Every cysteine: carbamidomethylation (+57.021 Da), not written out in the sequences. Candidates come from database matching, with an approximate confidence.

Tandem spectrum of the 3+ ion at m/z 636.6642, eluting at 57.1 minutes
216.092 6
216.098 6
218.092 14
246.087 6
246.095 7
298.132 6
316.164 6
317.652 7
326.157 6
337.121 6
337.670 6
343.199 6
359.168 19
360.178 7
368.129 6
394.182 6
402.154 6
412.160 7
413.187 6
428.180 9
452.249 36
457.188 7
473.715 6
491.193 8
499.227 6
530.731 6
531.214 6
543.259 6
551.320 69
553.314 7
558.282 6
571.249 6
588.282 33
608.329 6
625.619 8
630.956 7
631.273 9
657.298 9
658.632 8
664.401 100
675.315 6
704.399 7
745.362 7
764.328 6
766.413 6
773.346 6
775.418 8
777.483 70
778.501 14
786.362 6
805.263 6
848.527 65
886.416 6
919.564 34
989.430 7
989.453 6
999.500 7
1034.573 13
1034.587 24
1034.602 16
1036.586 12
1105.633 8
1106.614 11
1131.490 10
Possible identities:
#1 NMITGASQADAAILVFSAK (prob. 99%)
Calculated mass: 1906.9822 Da
Bonds covered: 12 of 18
Protein match: Elongation factor 1-alpha (tuf, A0ABY6HQ50)
Location: 101-119
Observed mass: 1906.971 Da
Order not shown by the fragments: N1-M2, T4-A6, F16-K19
Peak identities:
* 452.25 = y4
* 551.32 = y5
* 664.40 = y6
* 777.48 = y7
* 848.53 = y8
* 919.56 = y9
* 1034.59 = y10
* 1105.63 = y11
* 553.31 = y11++
* 775.42 = y16++
* 246.09 = b2
* 359.17 = b3
* 588.28 = b6
* 675.32 = b7
* 989.43 = b10
* 1131.49 = b12
* 608.33 = y12-H2O++
* 766.41 = y16-H2O++
* 499.23 = b5-H2O
* 571.25 = b6-NH3
* 657.30 = b7-H2O
* 218.09 = a2
* 216.10 = int. SQ
* 343.20 = int. ITGA

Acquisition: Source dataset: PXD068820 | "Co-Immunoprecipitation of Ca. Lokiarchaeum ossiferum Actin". Material from Candidatus Lokiarchaeum ossiferum was analysed. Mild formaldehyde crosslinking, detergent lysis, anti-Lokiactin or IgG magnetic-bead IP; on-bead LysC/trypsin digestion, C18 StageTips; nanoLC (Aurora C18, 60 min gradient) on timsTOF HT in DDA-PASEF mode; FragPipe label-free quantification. Experimental condition: material: formaldehyde-crosslinked cell lysate; treatment: IgG beads (control); extract: immunoprecipitation, on-bead digest. Enzyme: trypsin. The instrument was timsTOF HT.